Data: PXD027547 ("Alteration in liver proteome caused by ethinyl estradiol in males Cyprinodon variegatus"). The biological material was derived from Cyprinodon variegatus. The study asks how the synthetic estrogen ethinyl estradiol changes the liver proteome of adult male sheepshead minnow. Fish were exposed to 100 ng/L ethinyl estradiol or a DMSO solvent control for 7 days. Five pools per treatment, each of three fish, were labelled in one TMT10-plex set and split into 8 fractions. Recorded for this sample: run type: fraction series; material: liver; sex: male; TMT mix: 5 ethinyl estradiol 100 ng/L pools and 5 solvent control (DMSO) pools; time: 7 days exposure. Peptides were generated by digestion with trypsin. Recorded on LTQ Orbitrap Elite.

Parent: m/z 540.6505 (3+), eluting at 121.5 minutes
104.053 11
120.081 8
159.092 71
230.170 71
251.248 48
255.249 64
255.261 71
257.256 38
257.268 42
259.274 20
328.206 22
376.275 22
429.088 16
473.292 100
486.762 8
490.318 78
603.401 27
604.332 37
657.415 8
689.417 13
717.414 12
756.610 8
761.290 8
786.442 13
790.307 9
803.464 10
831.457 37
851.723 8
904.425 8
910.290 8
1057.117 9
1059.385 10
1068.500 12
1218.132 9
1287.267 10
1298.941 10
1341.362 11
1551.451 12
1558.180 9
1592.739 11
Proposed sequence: K(tmt)DMLNWLNK(tmt)
Probability: 98%
Modifications: a TMT 6/10/11-plex tag on K1 and a TMT 6/10/11-plex tag on K9
Precursor mass error: +1.6 ppm
Protein: Carboxymethylenebutenolidase homolog (A0A3Q2DTG9)
Residues: 235-243
Taxon: Cyprinodon variegatus
Neutral mass: 1618.930 Da
Annotation: 104.053 [imm. M], 159.092 [imm. W], 230.170 [cleaved tag], 376.275 [y1], 473.292 [b2], 490.318 [y2], 603.401 [y3], 604.332 [b3], 689.417 [a4], 717.414 [b4], 803.464 [a5], 831.457 [b5]